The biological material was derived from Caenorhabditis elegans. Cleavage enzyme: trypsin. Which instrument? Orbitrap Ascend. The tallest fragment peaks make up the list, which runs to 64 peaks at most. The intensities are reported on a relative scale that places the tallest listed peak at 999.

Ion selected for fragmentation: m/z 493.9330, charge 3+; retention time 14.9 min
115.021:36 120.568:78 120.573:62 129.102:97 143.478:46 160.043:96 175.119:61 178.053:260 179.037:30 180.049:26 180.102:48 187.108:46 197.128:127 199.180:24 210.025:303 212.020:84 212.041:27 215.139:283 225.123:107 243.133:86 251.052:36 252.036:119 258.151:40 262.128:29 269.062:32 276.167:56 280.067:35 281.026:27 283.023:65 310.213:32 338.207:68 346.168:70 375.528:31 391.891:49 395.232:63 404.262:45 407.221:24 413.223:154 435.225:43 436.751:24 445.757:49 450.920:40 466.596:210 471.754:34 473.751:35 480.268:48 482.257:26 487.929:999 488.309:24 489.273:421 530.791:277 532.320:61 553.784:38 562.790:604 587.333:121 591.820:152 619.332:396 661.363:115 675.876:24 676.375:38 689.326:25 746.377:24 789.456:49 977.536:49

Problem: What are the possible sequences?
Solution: ELIM(ox)STKEQKTR
Reliability: very strong, 99%

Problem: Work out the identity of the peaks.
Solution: 487.929 precursor-H2O+++; 562.790 y9++; 489.273 y8++; 619.332 y10++; 215.139 a2+; 530.791 y9-CH4SO++; 413.223 y10+++; 587.333 y10-CH4SO++; 661.363 y5+; 225.123 b2-H2O+; 243.133 b2+; 338.207 b3-H2O+; 395.232 y6++; 532.320 y4+; 175.119 y1+; 276.167 y2+; 789.456 y6+; 977.536 y8+; 445.757 y7++; 480.268 y8-H2O++; 404.262 y3+; 450.920 y11+++; 553.784 y9-H2O++; 676.375 y11++ isotope; 375.528 y9+++; 436.751 y7-H2O++; 675.876 y11++